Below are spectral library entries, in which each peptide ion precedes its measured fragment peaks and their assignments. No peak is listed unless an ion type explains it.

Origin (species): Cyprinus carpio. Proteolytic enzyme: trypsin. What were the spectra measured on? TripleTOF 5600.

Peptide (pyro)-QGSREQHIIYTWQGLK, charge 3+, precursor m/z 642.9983
BEGIN PEAKS
110.072[19] <H immonium>
129.102[7] <y1-H2O>
130.085[11] <y1-NH3>
147.114[11] <y1>
403.679[43] <b7^2>
428.247[9] <y4-NH3>
445.273[11] <y4>
460.224[22] <b8^2>
516.766[13] <b9^2>
541.231[9] <b5>
631.363[20] <y5>
669.293[67] <b6>
732.407[26] <y6>
749.384[7] <y12-H2O^2>
778.362[12] <a7>
806.354[100] <b7>
895.466[51] <y7>
919.440[7] <b8>
1008.554[79] <y8>
1278.598[5] <b11-H2O>
END PEAKS
Assignment confidence: confident

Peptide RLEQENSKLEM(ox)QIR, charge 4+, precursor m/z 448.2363
BEGIN PEAKS
102.055[16] <E immonium>
112.087[6] <R-NH3 immonium>
270.196[67] <b2>
288.207[25] <y2>
371.238[27] <a3>
399.235[100] <b3>
416.264[75] <y3>
467.260[11] <y7^2>
499.301[42] <a4>
510.274[19] <b4-NH3>
527.294[89] <b4>
567.807[19] <y9^2>
632.333[10] <y10^2>
656.335[17] <b5>
674.329[8] <y5-H2O>
678.825[8] <b11-H2O^2>
692.332[22] <y5>
741.423[55] <y6-CH4SO>
805.424[56] <y6>
1020.561[25] <y8>
END PEAKS
Assignment confidence: confident

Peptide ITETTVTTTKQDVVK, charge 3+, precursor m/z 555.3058
BEGIN PEAKS
129.102[24] <y1-H2O>
147.113[9] <y1>
246.177[14] <y2>
571.319[14] <y5-NH3>
610.346[19] <y11^2>
660.874[53] <y12^2>
725.397[48] <y13^2>
766.922[28] <y14-H2O^2>
775.920[52] <y14^2>
918.532[43] <y8>
1019.575[100] <y9>
1118.641[33] <y10>
1219.700[19] <y11>
1320.749[10] <y12>
END PEAKS
Assignment confidence: confident

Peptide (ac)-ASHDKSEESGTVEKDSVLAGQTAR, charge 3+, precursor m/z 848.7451
BEGIN PEAKS
244.130[14] <int(DK)>
253.096[33] <int(HD)>
338.139[13] <b3>
453.177[40] <b4>
532.280[34] <y5>
573.308[21] <y11^2>
700.309[13] <b13^2>
716.406[61] <y7>
797.345[20] <b7>
815.464[10] <y8>
821.856[20] <b15^2>
902.507[74] <y9>
914.917[26] <b17^2>
926.390[13] <b8>
971.448[13] <b18^2>
982.478[13] <y19^2>
1017.534[100] <y10>
1145.627[47] <y11>
1172.575[13] <y22^2>
1270.557[26] <b12>
1274.676[40] <y12>
1373.744[7] <y13>
1399.622[26] <b13>
1531.816[13] <y15>
1624.721[7] <b15-H2O>
END PEAKS
Assignment confidence: confident

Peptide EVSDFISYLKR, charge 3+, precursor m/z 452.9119
BEGIN PEAKS
120.080[20] <F immonium>
201.122[9] <a2>
211.107[7] <b2-H2O>
298.138[3] <b3-H2O>
303.217[7] <y2>
333.704[5] <y5^2>
350.132[18] <int(SDF)>
390.240[6] <y6^2>
416.297[9] <y3>
463.778[15] <y7^2>
521.295[10] <y8^2>
555.799[3] <y9-H2O^2>
564.809[21] <y9^2>
579.361[16] <y4>
648.381[2] <y5-H2O>
649.364[7] <y5-NH3>
666.392[100] <y5>
779.484[23] <y6>
926.534[10] <y7>
1041.561[1] <y8>
END PEAKS
Assignment confidence: confident

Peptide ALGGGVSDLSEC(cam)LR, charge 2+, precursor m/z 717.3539
BEGIN PEAKS
157.132[13] <a2>
175.119[2] <y1>
185.128[3] <b2>
328.195[7] <a5>
356.194[4] <b5>
431.210[3] <y3-NH3>
448.234[11] <y3>
559.256[3] <y4-H2O>
587.778[2] <y11-H2O^2>
664.313[28] <y5>
760.355[5] <y6-NH3>
777.389[36] <y6>
892.429[20] <y7>
979.447[100] <y8>
1078.519[8] <y9>
1135.545[24] <y10>
1192.549[18] <y11>
1232.551[2] <y12-NH3>
1249.589[63] <y12>
END PEAKS
Assignment confidence: confident